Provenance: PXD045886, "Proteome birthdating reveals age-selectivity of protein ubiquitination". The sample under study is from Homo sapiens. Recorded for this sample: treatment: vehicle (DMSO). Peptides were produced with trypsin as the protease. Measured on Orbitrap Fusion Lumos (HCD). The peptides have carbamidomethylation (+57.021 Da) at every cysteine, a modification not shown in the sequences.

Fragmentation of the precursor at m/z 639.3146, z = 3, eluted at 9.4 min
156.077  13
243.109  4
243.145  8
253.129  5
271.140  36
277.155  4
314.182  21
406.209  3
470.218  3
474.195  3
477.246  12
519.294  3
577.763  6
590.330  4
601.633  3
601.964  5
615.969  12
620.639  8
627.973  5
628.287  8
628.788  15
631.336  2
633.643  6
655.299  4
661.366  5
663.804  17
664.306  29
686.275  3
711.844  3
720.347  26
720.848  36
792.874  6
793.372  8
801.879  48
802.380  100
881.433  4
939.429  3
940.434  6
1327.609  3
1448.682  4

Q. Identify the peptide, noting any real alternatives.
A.
1. AK(gg)YLATSQPRPDSSGSH, almost certain

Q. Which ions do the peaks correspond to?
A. y15²⁺ (801.879) | y14²⁺ isotope (720.848) | y14²⁺ (720.347) | b2 (314.182) | y13²⁺ (663.804) | y1 (156.077) | b3 (477.246) | y12²⁺ (628.287) | y15-NH3²⁺ (793.372) | y11²⁺ (577.763) | precursor-NH3³⁺ (633.643) | y15-H2O²⁺ (792.874) | b5 (661.366) | b4 (590.330) | int(YL) (277.155) | y13-NH3²⁺ (655.299) | y2 (243.109) | y9 (939.429) | y7 (686.275) | int(K(gg)Y) (406.209) | y9²⁺ (470.218) | y5 (474.195) | int(K(gg)YL) (519.294)

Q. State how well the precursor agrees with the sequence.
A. Calc. m/z 639.3134, error +1.9 ppm.